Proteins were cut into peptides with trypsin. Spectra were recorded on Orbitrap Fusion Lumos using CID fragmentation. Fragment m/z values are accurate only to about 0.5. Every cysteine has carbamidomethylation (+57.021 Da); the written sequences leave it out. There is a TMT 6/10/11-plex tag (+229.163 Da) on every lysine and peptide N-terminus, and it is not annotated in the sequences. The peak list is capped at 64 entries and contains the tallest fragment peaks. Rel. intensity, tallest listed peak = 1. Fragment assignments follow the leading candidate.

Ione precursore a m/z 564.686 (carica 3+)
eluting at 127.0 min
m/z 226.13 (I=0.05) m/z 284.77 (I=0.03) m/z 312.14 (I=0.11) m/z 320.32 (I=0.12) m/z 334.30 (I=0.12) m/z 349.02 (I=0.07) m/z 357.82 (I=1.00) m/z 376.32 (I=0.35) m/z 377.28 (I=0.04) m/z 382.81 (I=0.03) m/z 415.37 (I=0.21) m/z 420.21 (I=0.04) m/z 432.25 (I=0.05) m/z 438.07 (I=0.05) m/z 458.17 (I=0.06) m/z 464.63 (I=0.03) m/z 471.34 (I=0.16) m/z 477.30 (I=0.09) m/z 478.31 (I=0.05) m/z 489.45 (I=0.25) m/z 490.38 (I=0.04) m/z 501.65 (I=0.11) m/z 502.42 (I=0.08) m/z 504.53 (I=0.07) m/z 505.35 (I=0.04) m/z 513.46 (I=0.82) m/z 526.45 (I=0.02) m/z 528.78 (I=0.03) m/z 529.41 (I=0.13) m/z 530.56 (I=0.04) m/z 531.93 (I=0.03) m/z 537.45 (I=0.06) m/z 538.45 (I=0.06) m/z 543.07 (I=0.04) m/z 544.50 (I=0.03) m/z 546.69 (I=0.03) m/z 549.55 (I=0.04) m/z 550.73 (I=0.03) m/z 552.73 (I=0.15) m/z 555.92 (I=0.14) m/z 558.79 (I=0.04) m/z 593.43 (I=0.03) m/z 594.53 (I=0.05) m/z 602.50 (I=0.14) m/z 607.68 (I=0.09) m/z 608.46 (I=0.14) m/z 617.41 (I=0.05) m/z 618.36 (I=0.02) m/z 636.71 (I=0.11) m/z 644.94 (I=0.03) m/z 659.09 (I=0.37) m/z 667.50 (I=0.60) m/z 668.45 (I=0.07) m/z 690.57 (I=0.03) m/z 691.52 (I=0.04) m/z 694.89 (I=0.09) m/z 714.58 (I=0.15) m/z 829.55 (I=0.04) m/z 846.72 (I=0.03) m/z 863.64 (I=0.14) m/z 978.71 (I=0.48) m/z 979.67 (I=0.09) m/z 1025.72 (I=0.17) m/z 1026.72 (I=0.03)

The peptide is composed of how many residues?
The peptide is 11 residues long.

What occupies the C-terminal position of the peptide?
Lysine (K)

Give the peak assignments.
{"376.32": "y1+", "489.45": "y2+", "617.41": "y3+", "714.58": "y4+", "357.82": "y4++", "829.55": "y5+", "415.37": "y5++", "1025.72": "y7+", "513.46": "y7++", "471.34": "b2+", "667.50": "b4+", "334.30": "b4++", "382.81": "b5++", "863.64": "b6+", "978.71": "b7+", "659.09": "b10++", "529.41": "b8-H2O++", "593.43": "b9-H2O++", "602.50": "b9++ or y9-H2O++", "377.28": "y1+ M+1", "490.38": "y2+ M+1", "618.36": "y3+ M+1", "668.45": "b4+ M+1", "979.67": "b7+ M+1", "1026.72": "y7+ M+1"}

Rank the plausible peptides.
1) IQPVPVDPQIK, probability 99%

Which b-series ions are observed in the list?
b2, b4, b5, b6, b7 and b10.

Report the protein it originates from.
RPA-related protein RADX (RADX, Q6NSI4), residues 311 to 321.

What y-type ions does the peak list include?
y1, y2, y3, y4, y5 and y7.

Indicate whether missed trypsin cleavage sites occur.
Zero missed sites.